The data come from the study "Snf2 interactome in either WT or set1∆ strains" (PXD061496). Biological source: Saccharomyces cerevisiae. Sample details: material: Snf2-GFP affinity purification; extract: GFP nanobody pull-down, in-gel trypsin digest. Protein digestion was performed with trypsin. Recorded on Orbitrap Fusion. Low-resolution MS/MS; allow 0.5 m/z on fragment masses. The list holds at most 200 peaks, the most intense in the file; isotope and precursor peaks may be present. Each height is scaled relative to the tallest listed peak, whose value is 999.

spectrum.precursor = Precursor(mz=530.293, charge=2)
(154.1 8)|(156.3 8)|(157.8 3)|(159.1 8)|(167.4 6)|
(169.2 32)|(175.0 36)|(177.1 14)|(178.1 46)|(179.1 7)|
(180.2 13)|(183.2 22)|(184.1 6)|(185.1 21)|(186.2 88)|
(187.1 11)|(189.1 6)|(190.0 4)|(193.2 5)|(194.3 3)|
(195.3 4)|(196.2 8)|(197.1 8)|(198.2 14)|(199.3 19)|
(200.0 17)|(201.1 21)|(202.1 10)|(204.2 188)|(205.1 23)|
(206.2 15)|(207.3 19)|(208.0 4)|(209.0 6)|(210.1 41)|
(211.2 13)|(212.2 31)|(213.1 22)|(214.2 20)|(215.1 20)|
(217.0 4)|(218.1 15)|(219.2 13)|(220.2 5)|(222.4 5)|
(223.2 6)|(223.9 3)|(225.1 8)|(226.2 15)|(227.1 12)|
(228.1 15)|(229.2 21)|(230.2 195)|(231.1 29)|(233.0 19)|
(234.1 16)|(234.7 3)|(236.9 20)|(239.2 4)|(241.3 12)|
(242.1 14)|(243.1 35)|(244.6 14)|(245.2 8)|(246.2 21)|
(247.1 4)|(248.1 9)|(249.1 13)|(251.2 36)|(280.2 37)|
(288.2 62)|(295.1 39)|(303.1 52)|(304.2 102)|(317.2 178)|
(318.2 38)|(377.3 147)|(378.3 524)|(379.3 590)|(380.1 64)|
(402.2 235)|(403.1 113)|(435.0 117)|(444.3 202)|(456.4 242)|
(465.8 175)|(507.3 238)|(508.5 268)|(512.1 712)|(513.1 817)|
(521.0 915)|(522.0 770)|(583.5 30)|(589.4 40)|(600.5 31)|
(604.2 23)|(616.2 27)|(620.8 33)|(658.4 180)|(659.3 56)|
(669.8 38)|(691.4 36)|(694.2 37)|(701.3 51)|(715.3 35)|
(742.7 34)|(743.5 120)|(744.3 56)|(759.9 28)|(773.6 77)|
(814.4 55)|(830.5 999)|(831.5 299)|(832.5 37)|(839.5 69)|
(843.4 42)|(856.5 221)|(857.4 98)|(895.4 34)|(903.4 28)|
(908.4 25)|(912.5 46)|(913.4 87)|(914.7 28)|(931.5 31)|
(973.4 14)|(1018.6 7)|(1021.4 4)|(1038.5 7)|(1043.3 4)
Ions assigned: 204.2 [y2] | 317.2 [y3] | 658.4 [y6] | 830.5 [y7] | 230.2 [b2] | 402.2 [b3] | 743.5 [b6] | 856.5 [b7] | 913.4 [b8] | 186.2 [y2-18] | 212.2 [b2-18] | 839.5 [b7-17] | 521.0 [precursor-18^2+] | 659.3 [y6 iso1] | 744.3 [b6 iso1] | 831.5 [y7 iso1] | 857.4 [b7 iso1]
Peptide: TKD[Carbamidomethyl]NNLLGK
Estimated probability: 0.50
Could also be: other (confidence 0.50)
Precursor neutral mass: 1058.571 Da